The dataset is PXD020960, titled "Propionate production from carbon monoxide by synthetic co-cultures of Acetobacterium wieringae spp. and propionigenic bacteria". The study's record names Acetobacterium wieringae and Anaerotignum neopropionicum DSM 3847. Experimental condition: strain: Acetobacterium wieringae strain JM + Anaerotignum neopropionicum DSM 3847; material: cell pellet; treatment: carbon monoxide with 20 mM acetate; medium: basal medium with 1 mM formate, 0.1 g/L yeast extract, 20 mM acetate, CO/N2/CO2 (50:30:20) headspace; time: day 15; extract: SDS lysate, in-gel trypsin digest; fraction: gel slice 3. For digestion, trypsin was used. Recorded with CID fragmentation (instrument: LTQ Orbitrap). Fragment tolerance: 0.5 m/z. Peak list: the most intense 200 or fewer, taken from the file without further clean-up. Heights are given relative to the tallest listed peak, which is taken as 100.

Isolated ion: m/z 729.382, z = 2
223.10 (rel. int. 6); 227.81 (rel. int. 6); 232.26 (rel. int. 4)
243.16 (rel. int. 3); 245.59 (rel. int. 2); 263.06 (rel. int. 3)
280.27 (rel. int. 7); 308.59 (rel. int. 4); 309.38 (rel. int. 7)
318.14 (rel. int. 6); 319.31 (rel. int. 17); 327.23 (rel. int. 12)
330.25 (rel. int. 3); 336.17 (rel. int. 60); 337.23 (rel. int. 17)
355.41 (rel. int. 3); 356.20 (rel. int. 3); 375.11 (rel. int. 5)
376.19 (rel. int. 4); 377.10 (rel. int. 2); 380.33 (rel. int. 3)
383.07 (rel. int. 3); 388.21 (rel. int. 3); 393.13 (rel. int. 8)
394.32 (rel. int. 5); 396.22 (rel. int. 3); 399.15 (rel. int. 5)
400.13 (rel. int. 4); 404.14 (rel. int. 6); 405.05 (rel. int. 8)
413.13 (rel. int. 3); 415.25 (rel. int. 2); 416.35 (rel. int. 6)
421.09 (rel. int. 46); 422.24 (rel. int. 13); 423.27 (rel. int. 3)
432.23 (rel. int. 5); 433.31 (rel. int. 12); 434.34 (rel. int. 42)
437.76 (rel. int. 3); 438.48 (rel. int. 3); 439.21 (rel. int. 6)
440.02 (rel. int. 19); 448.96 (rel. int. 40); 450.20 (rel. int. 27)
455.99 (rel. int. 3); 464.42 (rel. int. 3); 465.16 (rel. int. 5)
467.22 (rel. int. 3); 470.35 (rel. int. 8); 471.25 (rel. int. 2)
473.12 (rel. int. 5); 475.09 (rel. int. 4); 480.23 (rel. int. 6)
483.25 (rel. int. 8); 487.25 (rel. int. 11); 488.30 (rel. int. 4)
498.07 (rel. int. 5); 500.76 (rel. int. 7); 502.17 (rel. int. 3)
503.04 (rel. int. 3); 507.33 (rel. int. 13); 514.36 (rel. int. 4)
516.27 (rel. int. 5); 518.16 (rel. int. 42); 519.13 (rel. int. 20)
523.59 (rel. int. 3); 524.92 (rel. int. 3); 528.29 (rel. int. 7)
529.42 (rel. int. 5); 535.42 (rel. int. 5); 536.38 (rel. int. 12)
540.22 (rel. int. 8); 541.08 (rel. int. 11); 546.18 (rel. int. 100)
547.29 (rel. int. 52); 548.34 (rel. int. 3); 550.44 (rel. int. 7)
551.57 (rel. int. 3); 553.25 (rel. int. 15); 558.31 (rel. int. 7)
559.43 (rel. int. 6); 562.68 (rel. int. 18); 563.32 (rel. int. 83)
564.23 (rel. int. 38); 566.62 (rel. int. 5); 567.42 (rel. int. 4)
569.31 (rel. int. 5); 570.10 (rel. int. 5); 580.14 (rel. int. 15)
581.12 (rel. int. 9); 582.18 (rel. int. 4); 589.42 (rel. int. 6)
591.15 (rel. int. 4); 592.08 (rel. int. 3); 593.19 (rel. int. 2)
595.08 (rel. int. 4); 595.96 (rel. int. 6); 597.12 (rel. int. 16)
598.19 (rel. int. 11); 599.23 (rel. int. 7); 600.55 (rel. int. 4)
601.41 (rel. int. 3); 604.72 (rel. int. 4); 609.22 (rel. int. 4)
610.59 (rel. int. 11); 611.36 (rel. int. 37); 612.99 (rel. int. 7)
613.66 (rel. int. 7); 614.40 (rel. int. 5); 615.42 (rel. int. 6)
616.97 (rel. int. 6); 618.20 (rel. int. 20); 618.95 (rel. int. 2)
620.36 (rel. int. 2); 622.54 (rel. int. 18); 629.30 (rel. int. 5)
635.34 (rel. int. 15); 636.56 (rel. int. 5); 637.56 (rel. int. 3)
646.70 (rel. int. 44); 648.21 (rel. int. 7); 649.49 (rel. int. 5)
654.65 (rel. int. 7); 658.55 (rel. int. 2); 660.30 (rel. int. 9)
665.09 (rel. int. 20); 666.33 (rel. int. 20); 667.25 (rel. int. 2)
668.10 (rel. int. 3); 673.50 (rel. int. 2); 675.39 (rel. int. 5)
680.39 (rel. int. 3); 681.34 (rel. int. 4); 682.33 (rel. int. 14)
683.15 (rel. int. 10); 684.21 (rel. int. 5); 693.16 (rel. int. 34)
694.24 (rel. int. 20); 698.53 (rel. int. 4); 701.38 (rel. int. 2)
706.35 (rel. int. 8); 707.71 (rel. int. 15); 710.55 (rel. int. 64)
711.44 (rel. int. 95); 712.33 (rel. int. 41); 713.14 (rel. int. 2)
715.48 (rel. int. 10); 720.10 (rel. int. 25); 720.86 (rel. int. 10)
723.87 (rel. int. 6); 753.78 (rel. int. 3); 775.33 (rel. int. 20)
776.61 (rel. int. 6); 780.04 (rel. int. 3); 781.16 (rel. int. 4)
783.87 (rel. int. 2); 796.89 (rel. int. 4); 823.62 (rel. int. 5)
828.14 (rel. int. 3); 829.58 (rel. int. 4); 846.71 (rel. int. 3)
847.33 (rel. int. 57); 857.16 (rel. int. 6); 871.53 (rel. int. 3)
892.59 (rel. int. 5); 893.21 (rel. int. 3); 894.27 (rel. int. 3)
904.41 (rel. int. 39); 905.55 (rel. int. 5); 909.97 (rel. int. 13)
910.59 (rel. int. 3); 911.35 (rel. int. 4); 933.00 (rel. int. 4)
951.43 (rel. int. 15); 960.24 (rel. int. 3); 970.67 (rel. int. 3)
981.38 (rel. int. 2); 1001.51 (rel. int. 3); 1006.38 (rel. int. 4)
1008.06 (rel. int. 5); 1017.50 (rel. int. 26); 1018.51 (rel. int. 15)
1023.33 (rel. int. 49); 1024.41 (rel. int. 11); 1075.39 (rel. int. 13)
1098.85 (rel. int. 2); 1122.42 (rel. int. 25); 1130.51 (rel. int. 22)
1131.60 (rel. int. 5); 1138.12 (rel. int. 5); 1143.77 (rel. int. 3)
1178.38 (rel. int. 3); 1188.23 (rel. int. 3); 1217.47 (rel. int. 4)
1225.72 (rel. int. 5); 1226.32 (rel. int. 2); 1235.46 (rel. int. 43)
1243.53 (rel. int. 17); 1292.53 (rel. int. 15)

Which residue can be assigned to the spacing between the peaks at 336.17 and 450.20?
Subtraction gives 114.03, which matches the residue mass of asparagine (N) (114.04).

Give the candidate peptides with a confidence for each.
VLGIDLDPQGNLGF (99%)

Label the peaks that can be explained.
y3 336.17; y8 847.33; b6 611.36; y4 450.20; b11 1122.42; y6-NH3 618.20; y6 635.34; b9 951.43; b13 1292.53; y10 1075.39; y5 507.33; y2 223.10; b5-H2O 480.23; y3-H2O 318.14; y4-H2O 432.23

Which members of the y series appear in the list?
y2, y3, y4, y5, y6, y8 and y10.

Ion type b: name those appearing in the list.
b6, b9, b11 and b13.

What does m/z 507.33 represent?
m/z 507.33, ion y5, the last 5 residues (GNLGF), charge 1+.

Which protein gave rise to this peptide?
Sporulation initiation inhibitor protein Soj (soj_2, A0A136WJ40, Anaerotignum neopropionicum), residues 34 to 47.